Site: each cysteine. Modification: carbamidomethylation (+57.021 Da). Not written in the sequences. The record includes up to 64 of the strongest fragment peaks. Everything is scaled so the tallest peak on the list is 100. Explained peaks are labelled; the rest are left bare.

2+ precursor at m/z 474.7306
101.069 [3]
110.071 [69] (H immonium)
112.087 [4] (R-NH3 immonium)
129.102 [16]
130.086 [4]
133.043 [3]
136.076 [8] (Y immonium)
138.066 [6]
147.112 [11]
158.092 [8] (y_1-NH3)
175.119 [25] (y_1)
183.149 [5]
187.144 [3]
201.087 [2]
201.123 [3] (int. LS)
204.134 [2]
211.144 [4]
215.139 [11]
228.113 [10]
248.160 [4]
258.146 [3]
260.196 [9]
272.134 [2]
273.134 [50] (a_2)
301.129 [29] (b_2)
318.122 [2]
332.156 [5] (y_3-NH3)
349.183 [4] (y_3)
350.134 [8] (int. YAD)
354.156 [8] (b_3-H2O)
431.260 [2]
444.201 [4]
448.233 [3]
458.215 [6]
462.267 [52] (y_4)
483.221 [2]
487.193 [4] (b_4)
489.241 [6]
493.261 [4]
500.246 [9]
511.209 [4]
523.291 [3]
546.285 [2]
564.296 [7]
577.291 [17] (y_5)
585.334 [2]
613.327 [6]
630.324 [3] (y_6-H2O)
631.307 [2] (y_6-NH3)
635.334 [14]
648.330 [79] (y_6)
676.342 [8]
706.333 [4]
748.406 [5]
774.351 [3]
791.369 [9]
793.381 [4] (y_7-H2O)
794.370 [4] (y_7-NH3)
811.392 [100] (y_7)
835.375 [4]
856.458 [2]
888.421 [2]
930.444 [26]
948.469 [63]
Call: HYADLSSR
Certainty: 0.99
Other possibilities: none in contention
Precursor error: +0.6 ppm; Share of listed intensity explained: 62%; Bonds covered: 6 of 7; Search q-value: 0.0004; Protein: Nucleoside diphosphate kinase (g.6984, A0A1B6FKS2); Residues the ladder does not order: none

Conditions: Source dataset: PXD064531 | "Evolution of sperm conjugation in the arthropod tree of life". The digestion used trypsin. Instrument used: Orbitrap Fusion Lumos.